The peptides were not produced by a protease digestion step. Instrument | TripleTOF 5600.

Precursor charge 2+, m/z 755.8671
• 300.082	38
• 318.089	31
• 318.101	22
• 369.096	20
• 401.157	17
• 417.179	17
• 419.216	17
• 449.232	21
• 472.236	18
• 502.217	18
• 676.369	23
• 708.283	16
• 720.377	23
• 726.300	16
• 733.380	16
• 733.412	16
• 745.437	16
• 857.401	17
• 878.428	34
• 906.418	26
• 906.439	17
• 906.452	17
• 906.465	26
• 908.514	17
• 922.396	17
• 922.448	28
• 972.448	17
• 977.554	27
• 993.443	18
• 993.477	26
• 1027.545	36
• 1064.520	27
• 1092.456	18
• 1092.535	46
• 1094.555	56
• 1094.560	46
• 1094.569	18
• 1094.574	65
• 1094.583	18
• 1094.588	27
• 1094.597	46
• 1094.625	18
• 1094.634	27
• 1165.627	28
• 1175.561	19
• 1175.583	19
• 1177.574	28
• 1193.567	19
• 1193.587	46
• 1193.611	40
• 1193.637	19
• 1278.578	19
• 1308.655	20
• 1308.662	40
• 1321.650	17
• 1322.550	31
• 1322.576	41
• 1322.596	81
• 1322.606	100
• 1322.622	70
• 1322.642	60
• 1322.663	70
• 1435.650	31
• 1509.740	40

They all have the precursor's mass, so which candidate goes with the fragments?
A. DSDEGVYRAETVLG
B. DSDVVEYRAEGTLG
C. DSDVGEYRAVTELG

Answer: C (DSDVGEYRAVTELG). A count of matched b and y ions gives 9 for A, 6 for B and 13 for C.

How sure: high
Fragment annotation: b3-H2O (300.082); b3 (318.089); b4 (417.179); y4 (419.216); y7 (745.437); y8 (908.514); b8 (922.396); b9 (993.443); a10 (1064.520); b10 (1092.535); y10 (1094.555); b11-H2O (1175.561); y11-H2O (1175.583); b11 (1193.567); y11 (1193.611); y12 (1308.655); b12 (1322.576); b13 (1435.650)